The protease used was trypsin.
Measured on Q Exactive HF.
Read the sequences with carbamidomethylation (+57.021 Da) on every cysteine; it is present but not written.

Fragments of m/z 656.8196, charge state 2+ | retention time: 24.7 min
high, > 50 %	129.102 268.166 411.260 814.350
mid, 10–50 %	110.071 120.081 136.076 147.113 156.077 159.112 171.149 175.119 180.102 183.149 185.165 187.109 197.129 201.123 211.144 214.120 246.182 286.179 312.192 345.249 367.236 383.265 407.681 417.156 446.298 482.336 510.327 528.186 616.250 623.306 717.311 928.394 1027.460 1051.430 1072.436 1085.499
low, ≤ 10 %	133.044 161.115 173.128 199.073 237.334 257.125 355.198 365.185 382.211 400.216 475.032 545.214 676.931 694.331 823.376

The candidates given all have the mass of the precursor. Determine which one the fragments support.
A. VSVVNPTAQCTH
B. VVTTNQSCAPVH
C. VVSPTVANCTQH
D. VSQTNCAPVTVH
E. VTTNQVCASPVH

A.

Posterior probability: 0.99
Fragment annotation: imm(H) at 110.071, imm(C(cam)) at 133.044, y1 at 156.077, a2 at 159.112, b2 at 187.109, y2 at 257.125, b3-H2O at 268.166, b3 at 286.179, b4-H2O at 367.236, y7²⁺ at 407.681, y3 at 417.156, y4-NH3 at 528.186, y4 at 545.214, y5 at 616.250, y6 at 717.311, y7 at 814.350, y8 at 928.394, y9 at 1027.460